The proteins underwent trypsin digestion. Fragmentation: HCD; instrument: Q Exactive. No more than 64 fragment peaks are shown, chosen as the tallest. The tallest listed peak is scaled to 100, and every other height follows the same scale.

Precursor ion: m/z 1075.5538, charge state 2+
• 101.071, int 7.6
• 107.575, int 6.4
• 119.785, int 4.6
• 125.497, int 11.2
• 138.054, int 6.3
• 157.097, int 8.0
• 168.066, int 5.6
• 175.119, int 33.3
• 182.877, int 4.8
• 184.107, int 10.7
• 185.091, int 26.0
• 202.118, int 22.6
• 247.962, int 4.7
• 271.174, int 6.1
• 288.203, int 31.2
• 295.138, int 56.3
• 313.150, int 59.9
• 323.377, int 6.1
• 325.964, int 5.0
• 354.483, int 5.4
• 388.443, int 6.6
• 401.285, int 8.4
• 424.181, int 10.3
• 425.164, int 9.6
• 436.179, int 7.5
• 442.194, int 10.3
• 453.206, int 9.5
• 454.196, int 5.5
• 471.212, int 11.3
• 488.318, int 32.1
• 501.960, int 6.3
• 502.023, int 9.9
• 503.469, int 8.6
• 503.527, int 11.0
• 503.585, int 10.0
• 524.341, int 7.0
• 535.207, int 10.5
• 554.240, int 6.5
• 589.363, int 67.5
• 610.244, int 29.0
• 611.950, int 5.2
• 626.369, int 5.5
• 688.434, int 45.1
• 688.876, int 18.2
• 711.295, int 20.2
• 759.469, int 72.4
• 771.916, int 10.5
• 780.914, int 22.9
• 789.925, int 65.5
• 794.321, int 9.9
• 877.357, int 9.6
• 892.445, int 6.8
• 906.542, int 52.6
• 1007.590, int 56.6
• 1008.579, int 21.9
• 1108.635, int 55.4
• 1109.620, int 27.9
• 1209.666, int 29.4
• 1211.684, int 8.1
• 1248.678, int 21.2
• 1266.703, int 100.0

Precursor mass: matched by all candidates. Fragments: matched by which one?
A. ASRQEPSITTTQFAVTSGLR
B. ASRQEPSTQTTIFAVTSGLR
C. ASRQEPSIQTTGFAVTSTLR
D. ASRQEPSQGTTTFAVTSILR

Best fit: D

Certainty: strong, 90%
Peak labels:
101.07 imm(Q)
157.10 internal-PS-CO
175.12 y1
185.09 internal-PS
271.17 y2-NH3
288.20 y2
295.14 internal-PSQ-H2O
313.15 internal-PSQ
401.29 y3
442.19 internal-QEPS
488.32 y4
589.36 y5
688.43 y6
688.88 y13-H2O 2+
759.47 y7
780.91 y15-H2O 2+
789.93 y15 2+
906.54 y8
1007.59 y9
1108.64 y10
1209.67 y11
1248.68 y12-H2O
1266.70 y12